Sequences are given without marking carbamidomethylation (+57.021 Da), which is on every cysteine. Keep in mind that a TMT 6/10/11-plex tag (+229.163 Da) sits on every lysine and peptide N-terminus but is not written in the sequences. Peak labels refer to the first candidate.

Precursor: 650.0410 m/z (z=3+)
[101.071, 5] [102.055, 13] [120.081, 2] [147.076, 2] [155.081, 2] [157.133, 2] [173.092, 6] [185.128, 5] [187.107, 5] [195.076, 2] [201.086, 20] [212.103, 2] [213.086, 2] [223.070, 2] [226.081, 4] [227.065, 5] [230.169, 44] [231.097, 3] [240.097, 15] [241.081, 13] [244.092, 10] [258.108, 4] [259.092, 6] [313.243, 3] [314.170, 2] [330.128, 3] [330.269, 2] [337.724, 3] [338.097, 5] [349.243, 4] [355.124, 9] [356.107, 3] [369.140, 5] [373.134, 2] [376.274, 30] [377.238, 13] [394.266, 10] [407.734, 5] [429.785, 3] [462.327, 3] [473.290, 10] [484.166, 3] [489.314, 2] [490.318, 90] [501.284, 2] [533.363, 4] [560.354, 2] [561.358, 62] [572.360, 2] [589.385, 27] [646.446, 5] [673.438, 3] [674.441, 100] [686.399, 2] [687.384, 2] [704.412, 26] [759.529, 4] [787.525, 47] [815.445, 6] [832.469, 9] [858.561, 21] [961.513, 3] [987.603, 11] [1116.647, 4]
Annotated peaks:
y1	376.274
y3	589.385
y4	704.412
y5	832.469
y6	961.513
b1	377.238
b2	490.318
b3	561.358
b4	674.441
b5	787.525
b6	858.561
b7	987.603
b8	1116.647
y2-NH3	473.290
y3-NH3	572.360
y4-H2O	686.399
y4-NH3	687.384
y5-NH3	815.445
y5-H2O 2+	407.734
a1	349.243
a2	462.327
a3	533.363
a4	646.446
a5	759.529
internal-LA-CO	157.133
internal-AE-CO	173.092
internal-LA	185.128
internal-AE	201.086
internal-EE-CO	231.097
internal-EQ-H2O	240.097
internal-EE-H2O	241.081
internal-QD	244.092
internal-EQ	258.108
internal-EE	259.092
internal-LAE	314.170
internal-AEE	330.128
internal-EQD-H2O	355.124
internal-EQD	373.134
Q immonium	101.071
E immonium	102.055
F immonium	120.081
tag ion	230.169
Best hit: FLALLAEEQDVNK - almost certain
PTMs: only the fixed ones; Elemental formula: C83[13C]8H148N18[15N]2O26; Monoisotopic mass: 1947.1083 Da; Precursor error: -3.6 ppm; Measured neutral mass: 1947.101 Da

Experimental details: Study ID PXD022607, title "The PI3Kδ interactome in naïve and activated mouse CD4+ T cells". The sample was prepared from Mus musculus. Conditions of this sample: material: CD4+ T cell blasts; extract: streptavidin affinity purification; mixed: p110δ-AviTag vs control pull-down, unstimulated vs TCR-stimulated. The enzyme used for digestion was trypsin. Note that the data were acquired on Q Exactive Plus with HCD fragmentation.